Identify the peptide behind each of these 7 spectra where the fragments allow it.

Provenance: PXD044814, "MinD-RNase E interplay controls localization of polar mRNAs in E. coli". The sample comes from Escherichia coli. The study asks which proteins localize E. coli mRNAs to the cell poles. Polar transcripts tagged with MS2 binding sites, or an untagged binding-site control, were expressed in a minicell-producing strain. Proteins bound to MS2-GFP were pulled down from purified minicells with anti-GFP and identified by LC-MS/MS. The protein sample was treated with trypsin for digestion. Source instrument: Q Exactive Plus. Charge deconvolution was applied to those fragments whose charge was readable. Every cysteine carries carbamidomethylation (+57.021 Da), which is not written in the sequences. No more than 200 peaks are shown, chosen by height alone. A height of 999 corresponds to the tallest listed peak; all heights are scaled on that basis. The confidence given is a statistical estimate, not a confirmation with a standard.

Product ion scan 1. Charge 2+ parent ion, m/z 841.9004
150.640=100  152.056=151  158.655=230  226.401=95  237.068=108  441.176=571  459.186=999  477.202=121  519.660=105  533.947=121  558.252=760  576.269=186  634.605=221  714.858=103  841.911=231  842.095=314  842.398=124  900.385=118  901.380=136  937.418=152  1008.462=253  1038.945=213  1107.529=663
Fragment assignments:
b4-H2O	459.186
b5-H2O	558.252
y11	1107.529
y10	1008.462
b5	576.269
y9	937.418
b4	477.202
Assignment: (-17.03)-QYTTVVADTGDIAAM(+15.99)K
Estimated probability: 90%
Could also be: n/a
Formula: C72H115N17O27S; Bond coverage: 4 of 15; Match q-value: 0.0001; Protein's organism: Escherichia coli

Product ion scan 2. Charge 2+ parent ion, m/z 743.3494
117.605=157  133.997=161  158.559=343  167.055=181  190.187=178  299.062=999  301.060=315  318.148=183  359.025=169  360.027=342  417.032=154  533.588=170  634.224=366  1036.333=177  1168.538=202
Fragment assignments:
y12	1168.538
b3	318.148
Assignment: VAM(+15.99)VSM(+15.99)TGSVSAGEK
Estimated probability: 60%
Could also be: n/a

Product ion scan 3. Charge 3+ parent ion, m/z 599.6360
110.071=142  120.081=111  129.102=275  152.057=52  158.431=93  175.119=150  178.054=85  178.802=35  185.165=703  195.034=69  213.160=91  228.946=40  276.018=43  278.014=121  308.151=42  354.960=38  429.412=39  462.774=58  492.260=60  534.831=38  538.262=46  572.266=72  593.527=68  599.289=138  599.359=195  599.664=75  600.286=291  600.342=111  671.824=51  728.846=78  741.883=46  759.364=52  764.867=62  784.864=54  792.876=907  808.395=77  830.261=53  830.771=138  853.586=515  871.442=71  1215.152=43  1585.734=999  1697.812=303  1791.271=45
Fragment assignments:
y15²⁺	792.876
a2	185.165
y16	1697.812
y1	175.119
imm(F)	120.081
b2	213.160
y13²⁺	728.846
y7	808.395
y12²⁺	671.824
y4	538.262
Assignment: VLGANFDGSKNGVFTDR
Estimated probability: 90%
Could also be: n/a
Formula: C78H121N23O26; Bond coverage: 7 of 16; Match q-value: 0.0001; Protein's organism: Escherichia coli

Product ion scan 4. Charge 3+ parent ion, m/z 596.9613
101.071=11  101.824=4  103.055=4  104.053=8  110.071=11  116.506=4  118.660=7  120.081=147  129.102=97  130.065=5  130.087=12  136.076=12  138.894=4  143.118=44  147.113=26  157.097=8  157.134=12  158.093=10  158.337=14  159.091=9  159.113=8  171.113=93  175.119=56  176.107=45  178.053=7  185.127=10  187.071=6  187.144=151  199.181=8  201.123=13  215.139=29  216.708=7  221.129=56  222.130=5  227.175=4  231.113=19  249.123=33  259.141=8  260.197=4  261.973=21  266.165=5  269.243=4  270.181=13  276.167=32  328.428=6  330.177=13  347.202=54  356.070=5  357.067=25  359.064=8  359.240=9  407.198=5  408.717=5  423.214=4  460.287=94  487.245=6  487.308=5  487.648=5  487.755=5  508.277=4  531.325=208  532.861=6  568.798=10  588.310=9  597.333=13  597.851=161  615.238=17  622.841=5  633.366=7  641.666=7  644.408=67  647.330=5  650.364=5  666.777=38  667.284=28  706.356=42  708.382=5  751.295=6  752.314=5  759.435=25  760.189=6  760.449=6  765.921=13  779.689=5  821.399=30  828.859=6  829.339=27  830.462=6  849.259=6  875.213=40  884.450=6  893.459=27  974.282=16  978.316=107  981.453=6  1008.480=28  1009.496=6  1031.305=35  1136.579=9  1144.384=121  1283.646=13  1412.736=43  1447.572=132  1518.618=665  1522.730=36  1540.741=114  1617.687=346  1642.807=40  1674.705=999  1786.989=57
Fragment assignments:
imm(F)	120.081
y13	1540.741
a2	221.129
y1	175.119
y12²⁺	706.356
y13-H2O	1522.730
b2	249.123
y14²⁺	821.399
y8	1008.480
y7	893.459
b2-H2O	231.113
y10	1283.646
imm(Y)	136.076
imm(Q)	101.071
y1-NH3	158.093
y9²⁺	568.798
y9	1136.579
y3	359.240
imm(W)	159.091
y5	650.364
a2 isotope	222.130
Assignment: FTEGAFKDWGYQLAR
Estimated probability: 90%
Could also be: n/a
Formula: C84H117N21O23; Bond coverage: 10 of 14; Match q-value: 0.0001; Protein's organism: Escherichia coli

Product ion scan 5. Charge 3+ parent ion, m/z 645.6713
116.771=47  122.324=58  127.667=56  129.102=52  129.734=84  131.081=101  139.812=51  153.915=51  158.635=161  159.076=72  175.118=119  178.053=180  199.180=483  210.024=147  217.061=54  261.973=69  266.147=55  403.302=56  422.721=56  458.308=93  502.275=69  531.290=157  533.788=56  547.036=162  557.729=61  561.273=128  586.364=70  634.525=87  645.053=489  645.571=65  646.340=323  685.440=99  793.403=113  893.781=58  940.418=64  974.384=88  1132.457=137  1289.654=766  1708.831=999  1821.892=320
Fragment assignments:
y15	1708.831
a2	199.180
y5	531.290
y10-NH3²⁺	561.273
y1	175.118
GT-CO internal	131.081
GT internal	159.076
y8	940.418
y5²⁺	266.147
Assignment: ILGEERVVVYDMPGTTR
Estimated probability: 90%
Could also be: n/a
Formula: C84H139N23O27S; Bond coverage: 4 of 16; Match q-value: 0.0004; Protein's organism: Escherichia coli

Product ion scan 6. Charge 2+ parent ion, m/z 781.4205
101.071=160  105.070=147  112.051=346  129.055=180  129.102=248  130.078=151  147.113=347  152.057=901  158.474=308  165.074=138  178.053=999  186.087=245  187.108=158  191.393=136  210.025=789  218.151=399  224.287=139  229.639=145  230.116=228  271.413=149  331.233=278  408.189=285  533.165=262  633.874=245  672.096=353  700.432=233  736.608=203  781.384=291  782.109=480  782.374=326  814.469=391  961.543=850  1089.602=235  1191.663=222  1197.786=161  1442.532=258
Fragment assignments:
y9	961.543
y2	218.151
y8	814.469
y1	147.113
y3	331.233
y1-H2O	129.102
y10	1089.602
y7	700.432
imm(Q)	101.071
b2	187.108
Assignment: VSGQTQFNGVNVLAK
Estimated probability: 99%
Could also be: n/a
Formula: C68H112N20O22; Bond coverage: 8 of 14; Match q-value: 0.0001; Protein's organism: Escherichia coli

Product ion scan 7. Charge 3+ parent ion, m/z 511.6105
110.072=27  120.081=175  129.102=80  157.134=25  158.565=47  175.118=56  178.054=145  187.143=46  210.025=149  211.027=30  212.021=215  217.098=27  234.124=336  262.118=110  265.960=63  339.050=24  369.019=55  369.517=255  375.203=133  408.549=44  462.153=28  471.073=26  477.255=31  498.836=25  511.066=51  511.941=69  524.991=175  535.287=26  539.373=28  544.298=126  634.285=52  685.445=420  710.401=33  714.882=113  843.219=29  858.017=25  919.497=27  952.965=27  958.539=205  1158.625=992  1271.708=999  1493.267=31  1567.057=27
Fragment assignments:
y12	1271.708
y11	1158.625
y6	685.445
a2	234.124
y9	958.539
imm(F)	120.081
b3	375.203
y10²⁺	544.298
b2	262.118
y1	175.118
y10-H2O²⁺	535.287
Assignment: NFLAETGDIRAAVR
Estimated probability: 90%
Could also be: n/a
Formula: C66H109N21O21; Bond coverage: 6 of 13; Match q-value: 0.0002; Protein's organism: Escherichia coli